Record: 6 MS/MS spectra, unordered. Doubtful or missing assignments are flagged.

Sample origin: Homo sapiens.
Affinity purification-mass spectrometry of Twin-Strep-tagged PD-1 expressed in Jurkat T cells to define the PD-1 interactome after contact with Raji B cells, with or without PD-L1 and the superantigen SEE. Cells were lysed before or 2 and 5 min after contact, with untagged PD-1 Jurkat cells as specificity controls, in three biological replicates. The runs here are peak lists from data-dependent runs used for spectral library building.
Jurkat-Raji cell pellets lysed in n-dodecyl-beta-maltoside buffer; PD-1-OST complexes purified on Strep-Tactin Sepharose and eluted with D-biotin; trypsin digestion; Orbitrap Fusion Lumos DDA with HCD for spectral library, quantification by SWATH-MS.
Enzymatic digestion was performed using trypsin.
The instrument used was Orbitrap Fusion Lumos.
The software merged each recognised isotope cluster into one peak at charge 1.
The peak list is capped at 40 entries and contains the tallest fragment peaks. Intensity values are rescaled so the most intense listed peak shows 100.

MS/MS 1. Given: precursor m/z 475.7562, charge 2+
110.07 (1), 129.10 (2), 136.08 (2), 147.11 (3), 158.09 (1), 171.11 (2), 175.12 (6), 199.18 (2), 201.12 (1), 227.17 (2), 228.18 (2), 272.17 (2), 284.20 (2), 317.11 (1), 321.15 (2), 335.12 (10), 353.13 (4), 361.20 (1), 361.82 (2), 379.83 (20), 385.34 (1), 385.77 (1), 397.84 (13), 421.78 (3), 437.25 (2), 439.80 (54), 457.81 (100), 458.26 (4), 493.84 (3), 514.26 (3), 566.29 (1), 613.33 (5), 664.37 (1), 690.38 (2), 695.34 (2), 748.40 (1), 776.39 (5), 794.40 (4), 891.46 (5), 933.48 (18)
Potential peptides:
1. RVEEVYR: 90%
Theoretical neutral mass: 949.4981 Da; Intensity explained: 12%; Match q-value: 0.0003; Taxon: Homo sapiens; Precursor neutral mass: 949.498 Da; Order not fixed by the main ion series: none
Fragment ions: [(136.08, "imm Y"), (158.09, "y1-NH3"), (175.12, "y1"), (228.18, "a2"), (321.15, "y2-NH3"), (437.25, "y3"), (514.26, "b4"), (566.29, "y4"), (613.33, "b5"), (695.34, "y5"), (748.40, "a6"), (776.39, "b6"), (794.40, "y6")]

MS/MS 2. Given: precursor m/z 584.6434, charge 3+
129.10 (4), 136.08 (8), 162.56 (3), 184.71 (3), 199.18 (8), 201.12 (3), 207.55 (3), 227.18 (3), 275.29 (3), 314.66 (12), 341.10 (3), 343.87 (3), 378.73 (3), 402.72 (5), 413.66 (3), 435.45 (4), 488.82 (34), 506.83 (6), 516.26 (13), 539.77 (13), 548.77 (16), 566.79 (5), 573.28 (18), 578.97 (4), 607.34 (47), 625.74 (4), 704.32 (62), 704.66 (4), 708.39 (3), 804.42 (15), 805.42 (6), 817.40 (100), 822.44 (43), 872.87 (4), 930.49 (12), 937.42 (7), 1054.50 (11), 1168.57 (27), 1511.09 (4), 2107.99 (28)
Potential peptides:
1. [-17.0265]-QGPLHGMLINTPYVTK: 90%
Theoretical neutral mass: 1750.9076 Da; Intensity explained: 63%; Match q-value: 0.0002; Taxon: Homo sapiens; Precursor neutral mass: 1750.908 Da; Order not fixed by the main ion series: Q1-H5, P12-K16
Fragment ions: [(129.10, "y1-H2O"), (136.08, "imm Y"), (199.18, "internal-LI-CO"), (201.12, "internal-VT"), (227.18, "internal-LI"), (402.72, "y7-H2O^2"), (516.26, "b5"), (573.28, "b6"), (607.34, "y5"), (704.32, "b7"), (708.39, "y6"), (804.42, "y7-H2O"), (805.42, "y7-NH3"), (817.40, "b8"), (822.44, "y7"), (930.49, "b9")]

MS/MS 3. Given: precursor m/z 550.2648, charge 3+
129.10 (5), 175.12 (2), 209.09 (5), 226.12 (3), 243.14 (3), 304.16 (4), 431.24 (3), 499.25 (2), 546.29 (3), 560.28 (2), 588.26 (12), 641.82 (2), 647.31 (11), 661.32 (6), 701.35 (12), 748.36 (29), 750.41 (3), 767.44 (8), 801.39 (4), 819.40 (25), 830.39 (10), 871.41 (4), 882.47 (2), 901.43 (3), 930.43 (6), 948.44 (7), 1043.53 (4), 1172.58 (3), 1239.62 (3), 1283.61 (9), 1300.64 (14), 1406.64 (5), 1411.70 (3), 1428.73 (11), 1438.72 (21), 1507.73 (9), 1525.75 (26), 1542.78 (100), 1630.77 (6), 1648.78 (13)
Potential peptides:
1. NKTEDLEATSEHFK: 99%
Theoretical neutral mass: 1647.7740 Da; Intensity explained: 38%; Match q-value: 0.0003; Taxon: Homo sapiens; Precursor neutral mass: 1647.773 Da; Order not fixed by the main ion series: N1-K2, T3-D5, H12-K14
Fragment ions: [(129.10, "y1-H2O"), (226.12, "b2-NH3"), (243.14, "b2"), (431.24, "y3"), (560.28, "y4"), (588.26, "b5"), (647.31, "y5"), (701.35, "b6"), (748.36, "y6"), (801.39, "y7-H2O"), (819.40, "y7"), (830.39, "b7"), (901.43, "b8"), (930.43, "y8-H2O"), (948.44, "y8"), (1406.64, "y12"), (1648.78, "precursor")]

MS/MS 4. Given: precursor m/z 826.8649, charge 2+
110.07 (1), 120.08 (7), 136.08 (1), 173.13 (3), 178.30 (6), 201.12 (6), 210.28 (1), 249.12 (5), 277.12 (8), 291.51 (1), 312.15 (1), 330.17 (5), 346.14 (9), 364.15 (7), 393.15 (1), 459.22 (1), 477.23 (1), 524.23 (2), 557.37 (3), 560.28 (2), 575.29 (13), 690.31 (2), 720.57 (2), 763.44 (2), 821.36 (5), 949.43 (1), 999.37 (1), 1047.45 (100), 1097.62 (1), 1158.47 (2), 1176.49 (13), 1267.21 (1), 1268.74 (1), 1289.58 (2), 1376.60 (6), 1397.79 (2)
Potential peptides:
1. DFTSSRMVVHESEE: 60%
2. other: 40%
Precursor neutral mass: 1651.715 Da
Fragment ions: [(110.07, "imm H"), (120.08, "imm F"), (346.14, "b3-H2O"), (364.15, "b3"), (1289.58, "b11"), (1376.60, "b12")]

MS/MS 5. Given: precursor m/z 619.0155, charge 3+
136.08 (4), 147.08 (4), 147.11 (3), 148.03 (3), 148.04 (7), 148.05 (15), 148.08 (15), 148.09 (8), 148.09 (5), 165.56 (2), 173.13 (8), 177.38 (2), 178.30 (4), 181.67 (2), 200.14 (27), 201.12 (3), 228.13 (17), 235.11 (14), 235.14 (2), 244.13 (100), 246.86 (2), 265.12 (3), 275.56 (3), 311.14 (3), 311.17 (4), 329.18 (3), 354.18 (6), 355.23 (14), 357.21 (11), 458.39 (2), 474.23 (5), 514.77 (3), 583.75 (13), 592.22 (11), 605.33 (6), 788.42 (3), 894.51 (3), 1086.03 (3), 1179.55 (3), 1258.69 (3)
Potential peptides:
1. NITYLPAGQSVLLQLPQ: 90%
Theoretical neutral mass: 1854.0251 Da; Intensity explained: 58%; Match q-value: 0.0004; Taxon: Homo sapiens; Precursor neutral mass: 1854.025 Da; Order not fixed by the main ion series: N1-I2, Y4-L5, P6-Q14
Fragment ions: [(136.08, "imm Y"), (147.08, "y1"), (200.14, "a2"), (228.13, "b2"), (244.13, "y2"), (265.12, "internal-TY"), (311.17, "b3-H2O"), (329.18, "b3"), (354.18, "internal-PAGQ"), (355.23, "internal-LLQ"), (357.21, "y3"), (474.23, "b4-H2O"), (605.33, "b5")]

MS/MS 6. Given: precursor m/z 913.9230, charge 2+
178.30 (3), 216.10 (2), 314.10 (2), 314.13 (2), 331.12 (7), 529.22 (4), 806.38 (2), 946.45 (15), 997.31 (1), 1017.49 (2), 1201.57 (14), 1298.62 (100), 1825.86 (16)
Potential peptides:
1. SQDPTPPSAPQEATEGSK: 90%
Theoretical neutral mass: 1825.8330 Da; Intensity explained: 88%; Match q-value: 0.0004; Taxon: Homo sapiens; Precursor neutral mass: 1825.831 Da; Order not fixed by the main ion series: S1-Q2, P4-T5, P7-S8, P10-K18
Fragment ions: [(216.10, "b2"), (314.10, "b3-NH3"), (314.13, "internal-DPT"), (331.12, "b3"), (529.22, "b5"), (806.38, "y16^2"), (946.45, "y9"), (1017.49, "y10"), (1201.57, "y12"), (1298.62, "y13")]